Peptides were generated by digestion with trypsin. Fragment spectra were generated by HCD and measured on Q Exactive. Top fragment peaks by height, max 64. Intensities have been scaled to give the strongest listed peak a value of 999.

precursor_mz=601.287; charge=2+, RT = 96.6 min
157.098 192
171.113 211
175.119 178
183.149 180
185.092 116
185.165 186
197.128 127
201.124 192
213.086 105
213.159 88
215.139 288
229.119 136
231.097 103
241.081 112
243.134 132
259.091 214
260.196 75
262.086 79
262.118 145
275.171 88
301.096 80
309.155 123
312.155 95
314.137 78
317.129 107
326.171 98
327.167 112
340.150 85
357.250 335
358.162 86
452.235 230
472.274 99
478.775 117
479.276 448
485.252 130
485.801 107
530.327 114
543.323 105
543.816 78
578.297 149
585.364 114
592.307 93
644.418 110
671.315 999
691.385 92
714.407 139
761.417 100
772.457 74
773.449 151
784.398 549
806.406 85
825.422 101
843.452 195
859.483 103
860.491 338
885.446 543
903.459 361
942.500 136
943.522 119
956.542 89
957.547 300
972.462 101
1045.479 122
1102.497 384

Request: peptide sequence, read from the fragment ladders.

The precursor has m/z 601.287 and charge 2+, which gives a neutral mass of 1200.559 Da.

y series, reading in from the C-terminus, initial value water plus a proton (19.018):
y1 175.119: +156.101 = R
y3 485.252: +310.133 = a gap consistent with F + Y
y 671.315: +186.063 = a gap consistent with W, or A + D, or E + G
y 784.398: +113.083 = L/I
y 885.446: +101.048 = T
y 1045.479: +160.033 = C(+57.02)
y 1102.497: +57.018 = G
What is left from the last y ion to MH+: 99.07 = V

The b ions, taken from the N-terminus, build up from a proton (1.007):
b 157.098: +156.091 = a gap consistent with R, or G + V
b 317.129: +160.031 = C(+57.02)

These steps get as far as VGC[Carbamidomethyl]TL[186.063 Da][310.133 Da]R, leaving the gaps open. L = Leu or Ile.

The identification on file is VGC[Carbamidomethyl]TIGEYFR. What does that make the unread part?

GE accounts for the 186.063 gap (calc. 186.064).
YF accounts for the 310.133 gap (calc. 310.132).
Peptide mass: 1200.560 Da (calculated).

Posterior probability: 99%
Fragment ions:
* 157.098 = b2
* 175.119 = y1
* 317.129 = b3
* 485.252 = y3
* 671.315 = y5
* 784.398 = y6
* 885.446 = y7
* 1045.479 = y8
* 1102.497 = y9